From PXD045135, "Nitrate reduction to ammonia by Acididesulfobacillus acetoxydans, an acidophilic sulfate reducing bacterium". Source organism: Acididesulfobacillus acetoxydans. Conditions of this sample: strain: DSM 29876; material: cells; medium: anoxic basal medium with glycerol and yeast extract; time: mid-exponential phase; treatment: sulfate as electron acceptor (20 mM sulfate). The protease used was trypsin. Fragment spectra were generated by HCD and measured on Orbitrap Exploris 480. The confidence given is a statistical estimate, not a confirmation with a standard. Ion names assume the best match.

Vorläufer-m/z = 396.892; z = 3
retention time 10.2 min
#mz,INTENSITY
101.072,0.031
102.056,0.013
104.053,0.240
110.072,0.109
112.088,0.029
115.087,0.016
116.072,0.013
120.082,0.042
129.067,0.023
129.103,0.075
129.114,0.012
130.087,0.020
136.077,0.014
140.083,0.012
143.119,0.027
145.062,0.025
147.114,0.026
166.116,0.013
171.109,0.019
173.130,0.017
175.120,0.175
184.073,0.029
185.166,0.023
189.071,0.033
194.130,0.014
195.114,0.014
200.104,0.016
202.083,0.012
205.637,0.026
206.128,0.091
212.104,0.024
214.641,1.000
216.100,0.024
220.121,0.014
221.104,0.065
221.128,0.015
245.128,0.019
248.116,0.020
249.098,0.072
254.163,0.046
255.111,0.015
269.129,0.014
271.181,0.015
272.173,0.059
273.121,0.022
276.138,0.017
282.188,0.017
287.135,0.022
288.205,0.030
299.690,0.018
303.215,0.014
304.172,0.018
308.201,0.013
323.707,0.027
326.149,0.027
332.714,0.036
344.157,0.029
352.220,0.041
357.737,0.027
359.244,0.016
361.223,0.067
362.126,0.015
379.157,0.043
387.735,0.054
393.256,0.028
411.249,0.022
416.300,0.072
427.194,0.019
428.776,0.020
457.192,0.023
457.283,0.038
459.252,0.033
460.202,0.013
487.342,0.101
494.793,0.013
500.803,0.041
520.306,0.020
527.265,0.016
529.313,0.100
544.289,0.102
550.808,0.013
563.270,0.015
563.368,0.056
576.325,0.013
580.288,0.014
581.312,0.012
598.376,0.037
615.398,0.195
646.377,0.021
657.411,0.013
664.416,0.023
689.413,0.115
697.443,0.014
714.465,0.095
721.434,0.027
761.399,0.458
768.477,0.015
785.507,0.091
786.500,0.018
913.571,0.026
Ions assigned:
147.11,y(1) +K
303.22,y(2) +R
416.30,y(3) +L
487.34,y(4) +A
615.40,y(5) +Q
308.20,y(5)++
714.47,y(6) +V
357.74,y(6)++
785.51,y(7) +A
393.26,y(7)++
428.78,y(8)++ +A
913.57,y(9) +G
457.28,y(9)++
500.80,y(10)++ +S
529.31,y(11)++ +G
189.07,b(2) +MG
129.10,y(1)-H2O
130.09,y(1)-NH3
598.38,y(5)-NH3
299.69,y(5)-NH3++
697.44,y(6)-NH3
768.48,y(7)-NH3
520.31,y(11)-H2O++
457.19,b(6)-H2O
184.07,internal GSG-H2O
200.10,internal GAA
202.08,internal GSG
216.10,internal SGA
273.12,internal GSGA
287.14,internal SGAA
101.07,Imm-Q
104.05,Imm-M
112.09,Imm-R-NH3
129.11,Imm-R
Shortlist:
* MGSGAAVQALRK: very high
Matched intensity: 31%; Backbone bonds with an ion: 11 of 11; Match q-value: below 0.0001; Protein match: HEAT repeat protein (DEACI_1546, A0A8S0VX56); Stretches of unproven order: none